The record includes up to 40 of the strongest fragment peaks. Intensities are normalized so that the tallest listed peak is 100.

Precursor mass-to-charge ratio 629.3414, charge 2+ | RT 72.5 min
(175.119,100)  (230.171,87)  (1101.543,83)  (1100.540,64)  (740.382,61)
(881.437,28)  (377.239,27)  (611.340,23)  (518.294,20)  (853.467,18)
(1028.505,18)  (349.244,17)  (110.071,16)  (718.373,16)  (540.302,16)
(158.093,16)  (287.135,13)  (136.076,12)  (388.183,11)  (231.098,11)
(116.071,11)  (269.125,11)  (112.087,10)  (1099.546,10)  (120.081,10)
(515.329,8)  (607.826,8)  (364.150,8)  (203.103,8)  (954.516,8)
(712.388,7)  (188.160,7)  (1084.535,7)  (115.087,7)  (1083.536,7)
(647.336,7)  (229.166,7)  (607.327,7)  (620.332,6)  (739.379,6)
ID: (tmt)-FYAELTER
Match confidence: probable
Modified residues: a TMT 6/10/11-plex tag on the N-terminus | Calculated monoisotopic mass: 1256.6604 Da | Error: +6.2 ppm | Cleavages seen: 7 of 7 | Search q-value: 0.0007 | Residues the ladder does not order: none
Ion assignments: 112.087 (Imm-R-NH3), 120.081 (Imm-F), 136.076 (Imm-Y), 158.093 (y1-NH3), 175.119 (y1), 203.103 (internal TE-CO), 230.171 (cleaved tag), 231.098 (internal TE), 287.135 (y2-NH3), 349.244 (a1), 364.150 (internal YAE), 377.239 (b1), 388.183 (y3-NH3), 518.294 (y4), 540.302 (b2), 611.340 (b3), 620.332 (precursor-H2O^2), 647.336 (y5), 712.388 (a4), 718.373 (y6), 740.382 (b4), 853.467 (b5), 881.437 (y7), 954.516 (b6)

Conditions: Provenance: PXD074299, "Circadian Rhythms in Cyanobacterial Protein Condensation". Sample source (organism): Synechococcus elongatus PCC 7942 = FACHB-805. Experimental condition: strain: PCC 7942; time: dawn; extract: soluble supernatant fraction. Peptides were produced with trypsin as the protease. For these measurements the instrument was Orbitrap Fusion Lumos and fragmentation was done by HCD.